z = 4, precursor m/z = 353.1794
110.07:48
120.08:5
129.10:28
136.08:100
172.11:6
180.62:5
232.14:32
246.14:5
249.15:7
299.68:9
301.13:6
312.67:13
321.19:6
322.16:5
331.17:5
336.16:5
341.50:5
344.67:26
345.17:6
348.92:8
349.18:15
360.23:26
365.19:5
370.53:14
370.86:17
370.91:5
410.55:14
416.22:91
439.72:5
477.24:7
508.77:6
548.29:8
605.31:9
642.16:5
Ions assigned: 136.08: Y immonium; 416.22: y10+++; 110.07: H immonium; 232.14: y2; 360.23: y3; 370.86: y9+++ iso1; 370.53: y9+++; 299.68: y5++; 348.92: precursor-NH3++++; 249.15: y4++; 477.24: y8++; 301.13: b2; 172.11: y3-NH3++; 180.62: y3++
Candidates:
  YHRPEETHKGR	very likely, 90%
Mods: none | Elemental formula: C60H92N22O18 | Precursor error: -5.3 ppm | Bonds covered: 7 of 10 | Species: Homo sapiens | Neutral mass: 1408.688 Da | Order not fixed by the main ion series: P4-E6, G10-R11

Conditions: This one is from Homo sapiens. Sample details: strain: HEK293T; material: cells; genotype: FLAG-KAP1 overexpression. The protein sample was treated with trypsin for digestion. Precursors were fragmented using HCD; instrument: Q Exactive.